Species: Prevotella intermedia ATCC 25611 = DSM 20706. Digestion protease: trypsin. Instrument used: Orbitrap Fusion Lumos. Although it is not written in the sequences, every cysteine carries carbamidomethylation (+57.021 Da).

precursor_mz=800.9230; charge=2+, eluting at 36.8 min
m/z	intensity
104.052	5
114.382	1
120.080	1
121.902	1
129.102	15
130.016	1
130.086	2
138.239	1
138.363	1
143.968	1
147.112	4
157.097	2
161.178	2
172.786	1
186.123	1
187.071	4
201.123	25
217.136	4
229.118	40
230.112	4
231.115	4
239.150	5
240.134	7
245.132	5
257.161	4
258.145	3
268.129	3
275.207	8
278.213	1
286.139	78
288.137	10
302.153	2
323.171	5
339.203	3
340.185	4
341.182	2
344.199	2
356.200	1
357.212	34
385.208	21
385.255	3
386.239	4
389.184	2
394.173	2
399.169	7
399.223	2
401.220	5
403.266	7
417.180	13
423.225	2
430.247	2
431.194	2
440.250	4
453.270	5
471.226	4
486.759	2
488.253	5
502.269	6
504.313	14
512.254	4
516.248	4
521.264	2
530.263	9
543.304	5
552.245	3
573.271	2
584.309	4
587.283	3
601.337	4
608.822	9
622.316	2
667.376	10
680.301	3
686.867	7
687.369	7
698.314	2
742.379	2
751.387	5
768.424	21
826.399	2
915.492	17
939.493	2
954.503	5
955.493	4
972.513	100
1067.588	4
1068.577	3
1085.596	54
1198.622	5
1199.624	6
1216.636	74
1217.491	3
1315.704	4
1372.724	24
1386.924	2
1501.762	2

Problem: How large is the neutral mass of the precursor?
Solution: 1599.831 Da [(m/z − 1.00728) × 2].

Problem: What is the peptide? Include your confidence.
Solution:
1. VEGVMLGFTYTQKK	99%

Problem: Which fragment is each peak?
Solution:
104.052  immonium M
120.080  immonium F
129.102  y1-18
130.086  y1-17
147.112  y1
157.097  int(GV)
187.071  int(EG)
201.123  a2
217.136  int(ML-28)
229.118  b2
230.112  int(TQ)
231.115  int(VM)
245.132  int(ML)
257.161  int(QK)
258.145  a3
268.129  b3-18
275.207  y2
286.139  b3
288.137  int(GVM)
302.153  int(MLG)
344.199  int(VML)
357.212  a4
385.208  b4
385.255  y3-18
386.239  y3-17
401.220  int(GVML)
403.266  y3
417.180  int(EGVM)
486.759  y8(2+)
488.253  a5
504.313  y4
516.248  b5
543.304  y9(2+)
608.822  y10(2+)
667.376  y5
686.867  y12(2+)
687.369  y12(2+) 13C
742.379  y13-18(2+)
751.387  y13(2+)
768.424  y6
915.492  y7
954.503  y8-18
955.493  y8-17
972.513  y8
1067.588  y9-18
1068.577  y9-17
1085.596  y9
1198.622  y10-18
1199.624  y10-18 13C
1216.636  y10
1315.704  y11
1372.724  y12
1501.762  y13

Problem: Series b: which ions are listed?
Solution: b2, b3, b4 and b5.

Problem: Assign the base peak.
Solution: Ion y8 is the peak at m/z 972.513: the last 8 residues (GFTYTQKK), charge 1+.

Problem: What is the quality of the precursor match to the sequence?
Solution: theoretical_mz=800.9238; error=-1.0 ppm.

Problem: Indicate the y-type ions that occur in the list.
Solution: y1, y2, y3, y4, y5, y6, y7, y8, y9, y10, y11, y12 and y13.